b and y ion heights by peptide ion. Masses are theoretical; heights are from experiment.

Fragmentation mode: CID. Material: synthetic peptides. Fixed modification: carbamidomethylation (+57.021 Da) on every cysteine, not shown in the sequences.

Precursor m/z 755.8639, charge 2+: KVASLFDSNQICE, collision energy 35
moz: 228.171; intensity: 6; label: b2 | moz: 299.208; intensity: 38; label: b3 |
moz: 308.091; intensity: 418; label: y2 | moz: 381.213; intensity: 3; label: b7++ |
moz: 386.240; intensity: 25; label: b4 | moz: 421.175; intensity: 94; label: y3 |
moz: 499.324; intensity: 126; label: b5 | moz: 545.780; intensity: 35; label: b10++ |
moz: 549.234; intensity: 39; label: y4 | moz: 602.322; intensity: 45; label: b11++ |
moz: 646.392; intensity: 281; label: b6 | moz: 663.277; intensity: 50; label: y5 |
moz: 682.337; intensity: 348; label: b12++ | moz: 761.419; intensity: 24; label: b7 |
moz: 848.451; intensity: 90; label: b8 | moz: 865.336; intensity: 168; label: y7 |
moz: 962.494; intensity: 79; label: b9 | moz: 1012.404; intensity: 149; label: y8 |
moz: 1090.553; intensity: 230; label: b10 | moz: 1125.488; intensity: 56; label: y9 |
moz: 1203.637; intensity: 1000; label: b11 | moz: 1212.520; intensity: 112; label: y10 |
moz: 1283.557; intensity: 57; label: y11 | moz: 1363.667; intensity: 20; label: b12 |
moz: 1382.626; intensity: 3; label: y12

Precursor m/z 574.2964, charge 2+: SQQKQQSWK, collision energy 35
moz: 216.098; intensity: 281; label: b2 | moz: 333.192; intensity: 220; label: y2 |
moz: 338.674; intensity: 10; label: y5++ | moz: 344.156; intensity: 180; label: b3 |
moz: 408.204; intensity: 22; label: b7++ | moz: 420.224; intensity: 311; label: y3 |
moz: 466.751; intensity: 227; label: y7++ | moz: 472.251; intensity: 109; label: b4 |
moz: 501.244; intensity: 61; label: b8++ | moz: 548.283; intensity: 1000; label: y4 |
moz: 600.310; intensity: 164; label: b5 | moz: 676.341; intensity: 571; label: y5 |
moz: 728.369; intensity: 179; label: b6 | moz: 804.436; intensity: 615; label: y6 |
moz: 815.401; intensity: 153; label: b7 | moz: 932.495; intensity: 691; label: y7 |
moz: 1001.480; intensity: 260; label: b8

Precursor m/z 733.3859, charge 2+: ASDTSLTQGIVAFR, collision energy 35
moz: 274.103; intensity: 9; label: b3 | moz: 322.187; intensity: 257; label: y2 |
moz: 375.151; intensity: 81; label: b4 | moz: 393.224; intensity: 686; label: y3 |
moz: 446.256; intensity: 7; label: y8++ | moz: 462.183; intensity: 60; label: b5 |
moz: 492.293; intensity: 1000; label: y4 | moz: 502.798; intensity: 11; label: y9++ |
moz: 546.314; intensity: 15; label: y10++ | moz: 575.267; intensity: 210; label: b6 |
moz: 596.838; intensity: 67; label: y11++ | moz: 605.377; intensity: 168; label: y5 |
moz: 654.351; intensity: 52; label: y12++ | moz: 662.398; intensity: 841; label: y6 |
moz: 676.315; intensity: 177; label: b7 | moz: 697.867; intensity: 37; label: y13++ |
moz: 790.457; intensity: 508; label: y7 | moz: 804.373; intensity: 267; label: b8 |
moz: 861.395; intensity: 91; label: b9 | moz: 891.505; intensity: 994; label: y8 |
moz: 974.479; intensity: 494; label: b10 | moz: 1004.589; intensity: 290; label: y9 |
moz: 1073.547; intensity: 501; label: b11 | moz: 1091.621; intensity: 223; label: y10 |
moz: 1144.584; intensity: 204; label: b12 | moz: 1192.668; intensity: 47; label: y11 |
moz: 1291.653; intensity: 164; label: b13 | moz: 1307.695; intensity: 7; label: y12

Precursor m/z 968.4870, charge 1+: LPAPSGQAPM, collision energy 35
moz: 282.181; intensity: 6; label: b3 | moz: 318.148; intensity: 4; label: y3 |
moz: 379.234; intensity: 7; label: b4 | moz: 446.207; intensity: 4; label: y4 |
moz: 466.266; intensity: 51; label: b5 | moz: 503.228; intensity: 26; label: y5 |
moz: 523.287; intensity: 27; label: b6 | moz: 590.260; intensity: 17; label: y6 |
moz: 651.346; intensity: 239; label: b7 | moz: 687.313; intensity: 724; label: y7 |
moz: 722.383; intensity: 1000; label: b8 | moz: 758.350; intensity: 211; label: y8 |
moz: 819.436; intensity: 57; label: b9 | moz: 855.403; intensity: 113; label: y9

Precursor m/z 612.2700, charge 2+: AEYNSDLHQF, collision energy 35
moz: 201.087; intensity: 174; label: b2 | moz: 294.145; intensity: 49; label: y2 |
moz: 330.161; intensity: 1; label: y5++ | moz: 364.150; intensity: 102; label: b3 |
moz: 431.204; intensity: 424; label: y3 | moz: 465.701; intensity: 76; label: b8++ |
moz: 478.193; intensity: 104; label: b4 | moz: 512.230; intensity: 1000; label: y8++ |
moz: 529.731; intensity: 283; label: b9++ | moz: 544.288; intensity: 203; label: y4 |
moz: 565.225; intensity: 116; label: b5 | moz: 576.751; intensity: 63; label: y9++ |
moz: 659.315; intensity: 221; label: y5 | moz: 680.252; intensity: 115; label: b6 |
moz: 746.347; intensity: 387; label: y6 | moz: 793.336; intensity: 149; label: b7 |
moz: 860.390; intensity: 408; label: y7 | moz: 930.395; intensity: 73; label: b8 |
moz: 1023.453; intensity: 552; label: y8 | moz: 1058.454; intensity: 40; label: b9 |
moz: 1152.496; intensity: 1; label: y9

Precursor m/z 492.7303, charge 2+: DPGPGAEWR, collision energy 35
moz: 175.119; intensity: 22; label: y1 | moz: 213.087; intensity: 97; label: b2 |
moz: 270.108; intensity: 90; label: b3 | moz: 281.143; intensity: 1; label: y4++ |
moz: 309.653; intensity: 9; label: y5++ | moz: 358.180; intensity: 252; label: y6++ |
moz: 361.198; intensity: 293; label: y2 | moz: 367.161; intensity: 15; label: b4 |
moz: 386.690; intensity: 1000; label: y7++ | moz: 424.183; intensity: 23; label: b5 |
moz: 435.217; intensity: 305; label: y8++ | moz: 561.278; intensity: 49; label: y4 |
moz: 618.299; intensity: 159; label: y5 | moz: 624.262; intensity: 136; label: b7 |
moz: 715.352; intensity: 341; label: y6 | moz: 772.374; intensity: 218; label: y7 |
moz: 810.342; intensity: 16; label: b8

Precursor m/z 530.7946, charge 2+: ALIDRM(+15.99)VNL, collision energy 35
moz: 185.128; intensity: 107; label: b2 | moz: 246.145; intensity: 329; label: y2 |
moz: 285.174; intensity: 2; label: b5++ | moz: 298.213; intensity: 67; label: b3 |
moz: 345.213; intensity: 37; label: y3 | moz: 382.192; intensity: 3; label: y6++ |
moz: 408.226; intensity: 146; label: b7++ | moz: 413.239; intensity: 48; label: b4 |
moz: 438.734; intensity: 550; label: y7++ | moz: 465.247; intensity: 1000; label: b8++ |
moz: 492.249; intensity: 27; label: y4 | moz: 495.276; intensity: 32; label: y8++ |
moz: 569.341; intensity: 29; label: b5 | moz: 648.350; intensity: 66; label: y5 |
moz: 716.376; intensity: 73; label: b6 | moz: 763.377; intensity: 296; label: y6 |
moz: 815.444; intensity: 864; label: b7 | moz: 876.461; intensity: 305; label: y7 |
moz: 929.487; intensity: 99; label: b8

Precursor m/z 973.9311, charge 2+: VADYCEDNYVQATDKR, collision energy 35
moz: 286.140; intensity: 26; label: b3 | moz: 303.214; intensity: 358; label: y2 |
moz: 418.241; intensity: 66; label: y3 | moz: 449.203; intensity: 30; label: b4 |
moz: 519.289; intensity: 117; label: y4 | moz: 547.783; intensity: 17; label: y9++ |
moz: 590.326; intensity: 255; label: y5 | moz: 605.297; intensity: 9; label: y10++ |
moz: 609.234; intensity: 42; label: b5 | moz: 669.818; intensity: 14; label: y11++ |
moz: 718.384; intensity: 407; label: y6 | moz: 738.276; intensity: 48; label: b6 |
moz: 749.833; intensity: 149; label: y12++ | moz: 817.453; intensity: 340; label: y7 |
moz: 831.365; intensity: 1000; label: y13++ | moz: 853.303; intensity: 232; label: b7 |
moz: 888.878; intensity: 389; label: y14++ | moz: 967.346; intensity: 11; label: b8 |
moz: 980.516; intensity: 77; label: y8 | moz: 1094.559; intensity: 623; label: y9 |
moz: 1130.410; intensity: 161; label: b9 | moz: 1209.586; intensity: 265; label: y10 |
moz: 1229.478; intensity: 105; label: b10 | moz: 1338.628; intensity: 223; label: y11 |
moz: 1357.536; intensity: 56; label: b11 | moz: 1428.574; intensity: 51; label: b12 |
moz: 1498.659; intensity: 131; label: y12 | moz: 1529.621; intensity: 15; label: b13 |
moz: 1644.648; intensity: 116; label: b14 | moz: 1661.722; intensity: 9; label: y13 |
moz: 1772.743; intensity: 9; label: b15 | moz: 1776.749; intensity: 8; label: y14

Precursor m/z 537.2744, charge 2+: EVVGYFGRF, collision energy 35
moz: 166.086; intensity: 285; label: y1 | moz: 229.118; intensity: 158; label: b2 |
moz: 322.187; intensity: 87; label: y2 | moz: 328.187; intensity: 83; label: b3 |
moz: 345.174; intensity: 42; label: y5++ | moz: 379.209; intensity: 410; label: y3 |
moz: 385.208; intensity: 27; label: b4 | moz: 423.219; intensity: 682; label: y7++ |
moz: 454.735; intensity: 957; label: b8++ | moz: 526.277; intensity: 1000; label: y4 |
moz: 548.271; intensity: 115; label: b5 | moz: 689.341; intensity: 153; label: y5 |
moz: 695.340; intensity: 59; label: b6 | moz: 746.362; intensity: 670; label: y6 |
moz: 752.361; intensity: 71; label: b7 | moz: 845.430; intensity: 352; label: y7 |
moz: 908.462; intensity: 227; label: b8 | moz: 944.499; intensity: 19; label: y8